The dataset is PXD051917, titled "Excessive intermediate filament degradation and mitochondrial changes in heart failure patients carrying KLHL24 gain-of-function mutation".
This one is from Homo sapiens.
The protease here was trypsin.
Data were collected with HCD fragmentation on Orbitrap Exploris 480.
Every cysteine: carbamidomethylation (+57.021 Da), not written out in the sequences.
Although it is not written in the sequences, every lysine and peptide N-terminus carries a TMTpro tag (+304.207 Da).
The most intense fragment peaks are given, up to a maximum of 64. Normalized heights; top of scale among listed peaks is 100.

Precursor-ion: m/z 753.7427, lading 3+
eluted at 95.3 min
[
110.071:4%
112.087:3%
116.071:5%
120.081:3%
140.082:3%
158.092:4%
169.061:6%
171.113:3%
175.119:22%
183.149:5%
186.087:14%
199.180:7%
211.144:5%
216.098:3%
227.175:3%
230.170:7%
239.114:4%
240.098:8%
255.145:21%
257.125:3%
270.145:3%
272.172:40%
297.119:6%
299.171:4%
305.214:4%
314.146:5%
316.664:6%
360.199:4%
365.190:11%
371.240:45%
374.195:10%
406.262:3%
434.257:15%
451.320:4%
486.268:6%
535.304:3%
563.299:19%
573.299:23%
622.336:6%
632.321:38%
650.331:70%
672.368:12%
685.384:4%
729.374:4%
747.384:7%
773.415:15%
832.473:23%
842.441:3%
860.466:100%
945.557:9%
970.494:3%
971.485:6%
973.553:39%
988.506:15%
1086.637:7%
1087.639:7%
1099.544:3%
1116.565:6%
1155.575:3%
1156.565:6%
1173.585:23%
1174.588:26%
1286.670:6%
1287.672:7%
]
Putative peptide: EESPLLIGQQSTVSDVPR
Estimated probability: 0.99
Theoretical neutral mass: 2258.2079 Da | Mass error: -0.7 ppm | Share of listed intensity explained: 89% | Bond coverage: 16 of 17 | Protein match: Fibronectin (FN1, P02751) | Residues: 1526-1543
Fragment annotation:
175.119 → y1
272.172 → y2
371.240 → y3
486.268 → y4
573.299 → y5
672.368 → y6
773.415 → y7
988.506 → y9
1116.565 → y10
1173.585 → y11
1286.670 → y12
434.257 → b1
563.299 → b2
650.331 → b3
747.384 → b4
860.466 → b5
973.553 → b6
1086.637 → b7
158.092 → y1-NH3
255.145 → y2-NH3
842.441 → y8-H2O
970.494 → y9-H2O
971.485 → y9-NH3
1099.544 → y10-NH3
1155.575 → y11-H2O
1156.565 → y11-NH3
632.321 → b3-H2O
729.374 → b4-H2O
406.262 → a1
535.304 → a2
622.336 → a3
832.473 → a5
945.557 → a6
171.113 → internal-IG
183.149 → internal-PL-CO
186.087 → internal-GQ
199.180 → internal-LL-CO
211.144 → internal-PL
216.098 → internal-QS
227.175 → internal-LL
257.125 → internal-QQ
299.171 → internal-IGQ
314.146 → internal-GQQ
112.087 → imm. R-NH3
305.214 → whole tag
1087.639 → b7 13C
1174.588 → y11 13C
1287.672 → y12 13C